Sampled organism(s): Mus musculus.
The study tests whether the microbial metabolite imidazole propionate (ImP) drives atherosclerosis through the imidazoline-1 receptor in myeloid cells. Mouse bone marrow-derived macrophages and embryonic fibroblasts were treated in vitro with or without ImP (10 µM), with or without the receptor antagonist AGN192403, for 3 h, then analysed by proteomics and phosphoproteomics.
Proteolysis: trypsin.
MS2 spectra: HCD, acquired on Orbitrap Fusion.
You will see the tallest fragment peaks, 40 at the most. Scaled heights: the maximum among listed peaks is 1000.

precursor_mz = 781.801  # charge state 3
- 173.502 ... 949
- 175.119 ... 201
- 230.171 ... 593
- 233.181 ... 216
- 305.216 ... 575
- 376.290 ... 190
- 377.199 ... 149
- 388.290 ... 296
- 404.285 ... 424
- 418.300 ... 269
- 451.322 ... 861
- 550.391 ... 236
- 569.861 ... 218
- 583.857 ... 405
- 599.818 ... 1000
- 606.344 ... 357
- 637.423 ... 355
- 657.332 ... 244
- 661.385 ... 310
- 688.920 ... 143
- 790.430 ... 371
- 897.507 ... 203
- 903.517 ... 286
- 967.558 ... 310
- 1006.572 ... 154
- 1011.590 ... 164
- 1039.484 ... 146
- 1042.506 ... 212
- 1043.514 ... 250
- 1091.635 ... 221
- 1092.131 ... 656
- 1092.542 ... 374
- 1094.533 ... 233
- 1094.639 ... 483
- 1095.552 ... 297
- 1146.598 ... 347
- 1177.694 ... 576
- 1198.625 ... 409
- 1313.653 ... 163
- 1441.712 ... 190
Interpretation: (tmtpro)-VSDQK(tmtpro)PLGSWSVK(tmtpro) (prob. 99%)
Formula: C88[13C]21H178N20[15N]6O29 | Calculated mass: 2342.3780 Da | Source protein: Nucleolar protein 11 (Nol11, Q8BJW5) | Taxon: Mus musculus | Measured neutral mass: 2342.381 Da
Peak annotations: 451.322 y1 +K(tmtpro) | 550.391 y2 +V | 637.423 y3 +S | 967.558 y6 +GSW | 1177.694 y8 +PL | 404.285 b1 +(tmtpro)-V | 606.344 b3 +SD | 583.857 b5++ +QK(tmtpro) | 688.920 b7++ +PL | 897.507 b11++ | 376.290 a1 | 305.216 tag ion
Further peaks fit a co-eluting peptide: (tmtpro)-LQDEIQNMK(tmtpro)EEMAR (3+), giving 175.119 y1 | 377.199 y3 | 661.385 b3 | 790.430 b4 | 903.517 b5 | 1198.625 y7